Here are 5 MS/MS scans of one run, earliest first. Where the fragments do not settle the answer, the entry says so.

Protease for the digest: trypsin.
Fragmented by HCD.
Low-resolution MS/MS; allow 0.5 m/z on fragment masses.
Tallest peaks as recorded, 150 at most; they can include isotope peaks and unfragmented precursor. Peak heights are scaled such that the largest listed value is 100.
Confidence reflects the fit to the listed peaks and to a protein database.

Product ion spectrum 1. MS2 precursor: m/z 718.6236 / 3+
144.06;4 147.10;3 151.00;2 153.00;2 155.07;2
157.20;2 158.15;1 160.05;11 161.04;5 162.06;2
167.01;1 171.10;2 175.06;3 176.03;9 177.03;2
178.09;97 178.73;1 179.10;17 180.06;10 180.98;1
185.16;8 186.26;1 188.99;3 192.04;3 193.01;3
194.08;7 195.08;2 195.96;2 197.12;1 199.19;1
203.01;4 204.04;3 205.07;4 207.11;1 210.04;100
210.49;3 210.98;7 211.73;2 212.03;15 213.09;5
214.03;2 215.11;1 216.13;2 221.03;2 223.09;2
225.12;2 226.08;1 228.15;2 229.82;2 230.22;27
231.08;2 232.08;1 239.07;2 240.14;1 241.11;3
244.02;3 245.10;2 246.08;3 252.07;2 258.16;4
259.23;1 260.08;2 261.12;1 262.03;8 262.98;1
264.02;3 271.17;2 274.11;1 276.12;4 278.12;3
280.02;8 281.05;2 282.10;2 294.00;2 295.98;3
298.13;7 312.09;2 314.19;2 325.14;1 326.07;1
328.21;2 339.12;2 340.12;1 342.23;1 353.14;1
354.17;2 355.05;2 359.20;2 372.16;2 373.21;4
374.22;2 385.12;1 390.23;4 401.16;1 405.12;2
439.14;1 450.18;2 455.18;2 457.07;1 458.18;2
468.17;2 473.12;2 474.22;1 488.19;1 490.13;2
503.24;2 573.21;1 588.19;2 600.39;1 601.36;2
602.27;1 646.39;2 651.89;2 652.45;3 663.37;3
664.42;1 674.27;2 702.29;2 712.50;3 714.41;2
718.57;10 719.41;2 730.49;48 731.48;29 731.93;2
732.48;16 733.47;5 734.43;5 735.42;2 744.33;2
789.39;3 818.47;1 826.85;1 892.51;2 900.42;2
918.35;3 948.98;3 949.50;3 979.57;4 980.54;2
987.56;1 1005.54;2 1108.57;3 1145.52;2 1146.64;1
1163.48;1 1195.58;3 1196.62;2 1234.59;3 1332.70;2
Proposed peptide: [Carbamidomethyl]-SLDEC[Carbamidomethyl]C[Carbamidomethyl]HSESSAAC[Carbamidomethyl]LNEK
Assignment confidence: 40%
Runners-up: none
Assignments: 147.10 [y1] | 276.12 [y2] | 390.23 [y3] | 503.24 [y4] | 663.37 [y5] | 979.57 [y9] | 1108.57 [y10] | 1195.58 [y11] | 948.98 [y16²⁺] | 1005.54 [y17²⁺] | 230.22 [a2] | 664.42 [y5 iso1] | 980.54 [y9 iso1] | 1196.62 [y11 iso1]

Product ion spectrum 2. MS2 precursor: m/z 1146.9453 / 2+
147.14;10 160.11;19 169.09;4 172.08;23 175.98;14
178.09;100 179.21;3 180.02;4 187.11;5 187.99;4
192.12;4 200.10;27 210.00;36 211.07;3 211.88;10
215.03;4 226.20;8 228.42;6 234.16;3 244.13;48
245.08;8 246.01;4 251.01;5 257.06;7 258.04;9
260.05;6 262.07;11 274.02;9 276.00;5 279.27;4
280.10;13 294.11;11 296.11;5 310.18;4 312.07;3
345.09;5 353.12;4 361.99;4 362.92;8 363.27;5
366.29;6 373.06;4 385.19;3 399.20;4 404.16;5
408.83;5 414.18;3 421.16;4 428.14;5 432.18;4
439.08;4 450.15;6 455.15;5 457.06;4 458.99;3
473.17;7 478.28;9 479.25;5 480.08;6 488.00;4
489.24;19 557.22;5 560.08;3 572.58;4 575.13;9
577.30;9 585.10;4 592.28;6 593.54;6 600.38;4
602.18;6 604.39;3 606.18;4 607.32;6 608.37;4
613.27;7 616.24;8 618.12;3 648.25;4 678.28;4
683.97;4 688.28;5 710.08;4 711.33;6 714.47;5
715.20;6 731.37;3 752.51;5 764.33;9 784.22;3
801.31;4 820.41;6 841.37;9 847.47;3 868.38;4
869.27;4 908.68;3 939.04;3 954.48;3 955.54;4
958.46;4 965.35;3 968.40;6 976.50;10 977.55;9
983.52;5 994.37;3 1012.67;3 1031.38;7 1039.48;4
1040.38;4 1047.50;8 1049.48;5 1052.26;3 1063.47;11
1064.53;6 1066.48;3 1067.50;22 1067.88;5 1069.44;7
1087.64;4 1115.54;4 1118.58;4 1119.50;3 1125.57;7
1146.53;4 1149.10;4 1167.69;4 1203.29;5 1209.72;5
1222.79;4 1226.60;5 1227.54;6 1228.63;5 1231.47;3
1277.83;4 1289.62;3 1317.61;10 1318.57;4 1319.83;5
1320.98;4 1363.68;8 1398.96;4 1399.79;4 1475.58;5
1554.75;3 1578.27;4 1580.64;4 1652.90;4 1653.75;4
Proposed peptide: [Carbamidomethyl]-AAYDYC[Carbamidomethyl]EHYSPDC[Carbamidomethyl]DSSAPK
Assignment confidence: 75%
Runners-up: none
Assignments: 147.14 [y1] | 244.13 [y2] | 489.24 [y5] | 604.39 [y6] | 764.33 [y7] | 976.50 [y9] | 1063.47 [y10] | 1226.60 [y11] | 1363.68 [y12] | 1047.50 [y17²⁺] | 200.10 [b2] | 362.92 [b3] | 478.28 [b4] | 801.31 [b6] | 1067.50 [b8] | 1317.61 [b10] | 226.20 [y2-H2O] | 385.19 [y4-NH3] | 958.46 [y9-H2O] | 1475.58 [y13-NH3] | 345.09 [b3-H2O] | 1049.48 [b8-H2O] | 172.08 [a2] | 450.15 [a4] | 613.27 [a5] | 1039.48 [a8] | 1064.53 [y10 iso1] | 1318.57 [b10 iso1]

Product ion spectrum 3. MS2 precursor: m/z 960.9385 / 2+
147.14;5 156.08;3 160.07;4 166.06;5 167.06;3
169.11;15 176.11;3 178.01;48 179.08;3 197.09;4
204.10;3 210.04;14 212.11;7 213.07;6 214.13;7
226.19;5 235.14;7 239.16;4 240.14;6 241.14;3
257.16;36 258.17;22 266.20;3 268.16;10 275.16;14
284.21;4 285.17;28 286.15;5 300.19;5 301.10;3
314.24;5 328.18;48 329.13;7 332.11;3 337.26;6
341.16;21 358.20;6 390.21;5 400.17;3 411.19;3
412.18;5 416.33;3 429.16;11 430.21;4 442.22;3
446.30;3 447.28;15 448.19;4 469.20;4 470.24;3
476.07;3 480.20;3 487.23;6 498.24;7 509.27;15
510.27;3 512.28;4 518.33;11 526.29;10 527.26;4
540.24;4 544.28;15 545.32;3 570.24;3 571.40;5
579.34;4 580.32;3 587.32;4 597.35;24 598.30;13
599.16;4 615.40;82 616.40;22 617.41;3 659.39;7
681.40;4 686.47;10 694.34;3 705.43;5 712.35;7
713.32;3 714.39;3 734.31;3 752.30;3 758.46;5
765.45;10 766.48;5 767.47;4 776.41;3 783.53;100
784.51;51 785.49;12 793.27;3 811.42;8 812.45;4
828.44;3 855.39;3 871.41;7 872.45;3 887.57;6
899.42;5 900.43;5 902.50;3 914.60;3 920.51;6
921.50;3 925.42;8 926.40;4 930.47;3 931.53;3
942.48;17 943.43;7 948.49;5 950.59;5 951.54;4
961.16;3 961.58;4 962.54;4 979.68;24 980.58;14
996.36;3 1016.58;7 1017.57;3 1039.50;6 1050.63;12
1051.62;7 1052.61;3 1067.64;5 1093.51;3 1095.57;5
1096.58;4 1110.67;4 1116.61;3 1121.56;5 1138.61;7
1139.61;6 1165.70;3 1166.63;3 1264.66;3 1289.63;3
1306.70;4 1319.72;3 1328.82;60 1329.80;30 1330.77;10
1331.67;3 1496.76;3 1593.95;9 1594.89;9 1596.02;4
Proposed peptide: [Carbamyl]-FHPDTDDAPVPAPAGDQK
Assignment confidence: 75%
Runners-up: none
Assignments: 147.14 [y1] | 275.16 [y2] | 390.21 [y3] | 447.28 [y4] | 518.33 [y5] | 615.40 [y6] | 686.47 [y7] | 783.53 [y8] | 979.68 [y10] | 1050.63 [y11] | 1165.70 [y12] | 1496.76 [y15] | 1593.95 [y16] | 328.18 [b2] | 540.24 [b4] | 871.41 [b7] | 942.48 [b8] | 1039.50 [b9] | 1138.61 [b10] | 1306.70 [b12] | 257.16 [y2-H2O] | 597.35 [y6-H2O] | 765.45 [y8-H2O] | 925.42 [b8-NH3] | 300.19 [a2] | 512.28 [a4] | 448.19 [y4 iso1] | 616.40 [y6 iso1] | 784.51 [y8 iso1] | 872.45 [b7 iso1] | 926.40 [b8-NH3 iso1] | 943.43 [b8 iso1] | 980.58 [y10 iso1] | 1051.62 [y11 iso1] | 1139.61 [b10 iso1] | 1594.89 [y16 iso1]

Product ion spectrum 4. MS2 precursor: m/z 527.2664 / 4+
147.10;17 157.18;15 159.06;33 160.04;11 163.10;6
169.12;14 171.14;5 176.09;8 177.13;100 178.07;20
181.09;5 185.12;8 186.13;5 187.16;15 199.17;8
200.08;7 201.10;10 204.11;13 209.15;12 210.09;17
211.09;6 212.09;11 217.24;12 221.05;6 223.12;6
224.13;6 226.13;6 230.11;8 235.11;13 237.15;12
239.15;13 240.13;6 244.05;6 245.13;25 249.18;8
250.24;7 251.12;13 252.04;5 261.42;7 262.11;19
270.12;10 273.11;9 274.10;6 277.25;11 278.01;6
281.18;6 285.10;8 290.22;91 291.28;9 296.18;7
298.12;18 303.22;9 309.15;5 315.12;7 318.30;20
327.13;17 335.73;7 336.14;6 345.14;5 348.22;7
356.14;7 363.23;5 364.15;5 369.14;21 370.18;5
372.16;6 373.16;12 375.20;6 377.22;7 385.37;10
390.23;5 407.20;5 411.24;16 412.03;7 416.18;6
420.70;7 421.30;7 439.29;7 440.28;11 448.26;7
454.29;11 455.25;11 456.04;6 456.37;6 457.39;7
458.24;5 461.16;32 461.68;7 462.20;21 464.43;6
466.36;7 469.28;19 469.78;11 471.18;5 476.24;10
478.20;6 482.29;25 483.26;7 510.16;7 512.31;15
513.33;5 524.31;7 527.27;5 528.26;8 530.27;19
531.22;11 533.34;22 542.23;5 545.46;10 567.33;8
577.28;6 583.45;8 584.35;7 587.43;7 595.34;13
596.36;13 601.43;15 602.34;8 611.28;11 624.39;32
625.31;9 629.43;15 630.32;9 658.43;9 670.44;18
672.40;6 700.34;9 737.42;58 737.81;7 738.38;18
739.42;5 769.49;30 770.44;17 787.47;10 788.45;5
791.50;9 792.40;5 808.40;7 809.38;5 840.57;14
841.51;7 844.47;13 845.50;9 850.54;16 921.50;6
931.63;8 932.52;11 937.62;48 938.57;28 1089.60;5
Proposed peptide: LAC[Carbamidomethyl]HLPNDFTPAVHASLDK
Assignment confidence: 99%
Runners-up: none
Mods: carbamidomethylation on C3
Theoretical neutral mass: 2105.0364 Da
Error: +0.0 ppm
Explained intensity: 22%
Residues the ladder does not order: L1-A2, P6-D8, F9-T10, A15-S16
Assignments: 147.10 [y1] | 262.11 [y2] | 375.20 [y3] | 533.34 [y5] | 670.44 [y6] | 769.49 [y7] | 840.57 [y8] | 937.62 [y9] | 469.28 [y9²⁺] | 185.12 [b2] | 345.14 [b3] | 482.29 [b4] | 595.34 [b5] | 921.50 [b8] | 461.16 [b8²⁺] | 787.47 [b14²⁺] | 245.13 [y2-NH3] | 157.18 [a2] | 454.29 [a4] | 483.26 [b4 iso1] | 770.44 [y7 iso1] | 841.51 [y8 iso1] | 938.57 [y9 iso1]

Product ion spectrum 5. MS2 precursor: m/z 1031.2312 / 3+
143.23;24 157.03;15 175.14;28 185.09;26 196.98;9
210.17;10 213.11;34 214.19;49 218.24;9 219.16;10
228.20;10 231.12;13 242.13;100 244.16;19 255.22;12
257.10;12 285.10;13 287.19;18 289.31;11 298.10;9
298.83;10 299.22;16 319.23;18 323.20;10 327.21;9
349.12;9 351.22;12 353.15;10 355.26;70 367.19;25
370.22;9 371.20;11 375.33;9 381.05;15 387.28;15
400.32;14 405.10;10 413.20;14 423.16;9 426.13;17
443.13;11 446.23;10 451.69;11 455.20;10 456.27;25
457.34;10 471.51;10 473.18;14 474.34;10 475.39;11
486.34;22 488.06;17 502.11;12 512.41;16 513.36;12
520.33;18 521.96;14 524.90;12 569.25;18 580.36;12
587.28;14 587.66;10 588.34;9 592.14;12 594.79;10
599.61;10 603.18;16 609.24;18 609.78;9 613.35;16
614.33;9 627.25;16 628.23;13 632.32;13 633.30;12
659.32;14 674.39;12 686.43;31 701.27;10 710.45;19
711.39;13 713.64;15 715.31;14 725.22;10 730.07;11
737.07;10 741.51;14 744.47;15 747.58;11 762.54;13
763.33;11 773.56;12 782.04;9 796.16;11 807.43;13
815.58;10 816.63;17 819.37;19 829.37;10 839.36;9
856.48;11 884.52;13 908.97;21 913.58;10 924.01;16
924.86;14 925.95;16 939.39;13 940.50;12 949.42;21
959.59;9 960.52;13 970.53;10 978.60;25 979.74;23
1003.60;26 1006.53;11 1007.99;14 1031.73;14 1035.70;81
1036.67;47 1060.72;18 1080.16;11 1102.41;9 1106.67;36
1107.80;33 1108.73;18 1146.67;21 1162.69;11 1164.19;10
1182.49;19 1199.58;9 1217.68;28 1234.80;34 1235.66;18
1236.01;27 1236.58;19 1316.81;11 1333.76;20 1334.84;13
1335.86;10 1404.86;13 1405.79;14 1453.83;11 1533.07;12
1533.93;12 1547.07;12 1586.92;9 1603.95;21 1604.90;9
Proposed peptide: [Carbamidomethyl]-IALFGATGNTGLTTLAQAVQAGYEVTVLVR
Assignment confidence: 75%
Runners-up: none
Assignments: 175.14 [y1] | 387.28 [y3] | 486.34 [y4] | 686.43 [y6] | 815.58 [y7] | 978.60 [y8] | 1035.70 [y9] | 1106.67 [y10] | 1234.80 [y11] | 1333.76 [y12] | 1404.86 [y13] | 1603.95 [y15] | 242.13 [b2] | 355.26 [b3] | 1003.60 [b10] | 1217.68 [y11-NH3] | 884.52 [b9-H2O] | 214.19 [a2] | 1036.67 [y9 iso1] | 1235.66 [y11 iso1] | 1334.84 [y12 iso1] | 1405.79 [y13 iso1] | 1604.90 [y15 iso1]